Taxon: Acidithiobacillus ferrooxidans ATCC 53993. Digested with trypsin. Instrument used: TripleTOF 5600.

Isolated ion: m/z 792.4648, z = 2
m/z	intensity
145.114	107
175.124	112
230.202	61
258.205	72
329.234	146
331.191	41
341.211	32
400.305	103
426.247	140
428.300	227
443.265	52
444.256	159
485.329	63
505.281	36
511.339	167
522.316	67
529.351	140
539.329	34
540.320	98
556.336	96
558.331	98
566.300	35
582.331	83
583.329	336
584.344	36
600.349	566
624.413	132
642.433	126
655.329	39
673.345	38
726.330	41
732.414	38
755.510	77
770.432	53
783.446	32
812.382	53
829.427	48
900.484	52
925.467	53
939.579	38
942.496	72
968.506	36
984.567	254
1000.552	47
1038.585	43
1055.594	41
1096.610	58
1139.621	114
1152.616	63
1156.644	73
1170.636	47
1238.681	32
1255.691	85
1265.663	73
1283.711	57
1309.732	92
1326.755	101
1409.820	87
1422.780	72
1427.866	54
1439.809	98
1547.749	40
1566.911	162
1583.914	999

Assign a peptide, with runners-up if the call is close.
[iTRAQ4plex]-IAVTLLNDPATRR, 0.99

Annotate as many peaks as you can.
y5 at 600.349; y5-NH3 at 583.329; b8 at 984.567; b3 at 428.300; b4-H2O at 511.339; b2 at 329.234; b4 at 529.351; internal PATR at 426.247; b5-H2O at 624.413; b5 at 642.433; y10-NH3 at 1139.621; a3 at 400.305; y12 at 1326.755; y12-NH3 at 1309.732; b12 at 1409.820; y11 at 1255.691; b6 at 755.510; y10 at 1156.644; y8 at 942.496; a1 at 230.202; y8-NH3 at 925.467; y7 at 829.427; y9-NH3 at 1038.585; y9 at 1055.594; y11-NH3 at 1238.681